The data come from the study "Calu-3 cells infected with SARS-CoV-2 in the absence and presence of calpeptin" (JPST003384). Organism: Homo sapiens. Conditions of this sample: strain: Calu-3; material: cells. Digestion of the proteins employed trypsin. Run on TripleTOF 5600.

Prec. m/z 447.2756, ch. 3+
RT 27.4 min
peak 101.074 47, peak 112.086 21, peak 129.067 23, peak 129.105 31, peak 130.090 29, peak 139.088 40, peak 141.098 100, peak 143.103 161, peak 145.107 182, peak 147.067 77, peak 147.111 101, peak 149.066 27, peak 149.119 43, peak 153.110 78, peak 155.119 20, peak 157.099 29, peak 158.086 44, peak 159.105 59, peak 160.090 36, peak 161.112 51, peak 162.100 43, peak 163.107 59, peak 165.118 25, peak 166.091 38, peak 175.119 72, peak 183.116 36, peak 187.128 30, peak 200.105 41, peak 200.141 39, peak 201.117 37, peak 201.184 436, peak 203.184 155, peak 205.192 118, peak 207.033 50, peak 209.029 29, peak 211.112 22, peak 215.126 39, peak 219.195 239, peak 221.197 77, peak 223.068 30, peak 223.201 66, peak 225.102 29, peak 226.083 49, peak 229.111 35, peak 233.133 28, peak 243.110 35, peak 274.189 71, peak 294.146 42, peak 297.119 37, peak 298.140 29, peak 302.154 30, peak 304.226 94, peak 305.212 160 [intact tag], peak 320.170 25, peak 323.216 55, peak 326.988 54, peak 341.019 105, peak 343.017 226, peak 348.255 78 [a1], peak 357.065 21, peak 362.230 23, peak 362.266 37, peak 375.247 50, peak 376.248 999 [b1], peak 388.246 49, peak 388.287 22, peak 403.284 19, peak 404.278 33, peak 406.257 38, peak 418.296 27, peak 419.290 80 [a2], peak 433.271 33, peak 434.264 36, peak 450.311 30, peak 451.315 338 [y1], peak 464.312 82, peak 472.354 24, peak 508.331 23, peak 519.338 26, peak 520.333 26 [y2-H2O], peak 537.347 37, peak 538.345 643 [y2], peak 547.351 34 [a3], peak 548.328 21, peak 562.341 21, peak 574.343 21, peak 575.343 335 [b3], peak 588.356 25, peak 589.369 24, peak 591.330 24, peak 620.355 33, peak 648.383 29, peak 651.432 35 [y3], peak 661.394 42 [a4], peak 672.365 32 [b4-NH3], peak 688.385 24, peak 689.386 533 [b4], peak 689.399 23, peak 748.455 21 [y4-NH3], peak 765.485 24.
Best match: [+304.2054]-AAQNISK[+304.2054]
Conf.: probable, 95%
Mods: an iTRAQ 8-plex tag on the N-terminus and an iTRAQ 8-plex tag on K7
Theoretical neutral mass: 1338.8081 Da
Bond coverage: 5 of 6
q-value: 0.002
Species: Homo sapiens
Neutral mass: 1338.805 Da